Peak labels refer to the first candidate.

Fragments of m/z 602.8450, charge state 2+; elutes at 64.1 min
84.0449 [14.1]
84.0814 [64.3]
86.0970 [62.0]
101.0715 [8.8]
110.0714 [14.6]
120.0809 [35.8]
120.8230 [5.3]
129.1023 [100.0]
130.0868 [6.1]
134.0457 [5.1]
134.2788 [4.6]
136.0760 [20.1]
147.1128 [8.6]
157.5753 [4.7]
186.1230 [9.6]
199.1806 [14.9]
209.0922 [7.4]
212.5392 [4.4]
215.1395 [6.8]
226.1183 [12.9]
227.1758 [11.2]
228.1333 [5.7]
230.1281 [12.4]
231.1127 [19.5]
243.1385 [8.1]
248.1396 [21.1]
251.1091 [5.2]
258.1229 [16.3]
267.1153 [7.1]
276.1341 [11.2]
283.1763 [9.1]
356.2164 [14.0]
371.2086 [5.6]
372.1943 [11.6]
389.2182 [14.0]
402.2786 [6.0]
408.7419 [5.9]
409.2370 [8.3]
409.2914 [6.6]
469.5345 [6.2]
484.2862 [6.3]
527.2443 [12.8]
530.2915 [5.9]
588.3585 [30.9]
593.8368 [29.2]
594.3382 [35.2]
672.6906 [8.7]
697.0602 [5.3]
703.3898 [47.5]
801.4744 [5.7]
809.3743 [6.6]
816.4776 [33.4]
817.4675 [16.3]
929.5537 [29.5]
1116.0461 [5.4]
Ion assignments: 147.1128 = y1+ +K | 402.2786 = y3+ +VR | 588.3585 = y4+ +W | 703.3898 = y5+ +D | 816.4776 = y6+ +I | 408.7419 = y6++ | 929.5537 = y7+ +L | 276.1341 = b2+ +QF | 389.2182 = b3+ +L | 129.1023 = y1-H2O+ | 130.0868 = y1-NH3+ | 258.1229 = b2-H2O+ | 371.2086 = b3-H2O+ | 372.1943 = b3-NH3+ | 484.2862 = b4-H2O+ | 101.0715 = a1+ | 248.1396 = a2+ | 593.8368 = precursor-H2O++ | 594.3382 = precursor-NH3++ | 199.1806 = LI-CO internal | 227.1758 = LI internal | 84.0449 = immonium Q-NH3 | 84.0814 = immonium K-NH3 | 86.0970 = immonium L/I | 120.0809 = immonium F
Assignment: QFLIDWVRK (confidence 99%)
Cleavages seen: 6 of 8; Protein match: ATP-dependent RNA helicase DHX29 (Dhx29, Q6PGC1); Position in protein: 379-387

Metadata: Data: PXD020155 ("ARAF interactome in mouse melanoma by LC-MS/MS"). The origin of the sample is Mus musculus. Sample conditions: strain: NRAS-mutated mouse melanoma cells; material: cultured melanoma cells; medium: HAM F-12 with 10% fetal bovine serum; extract: anti-ARAF immunoprecipitation, on-bead tryptic digest. Digestion of the proteins employed trypsin. Fragmentation was carried out by HCD, with Q Exactive HF-X as the instrument.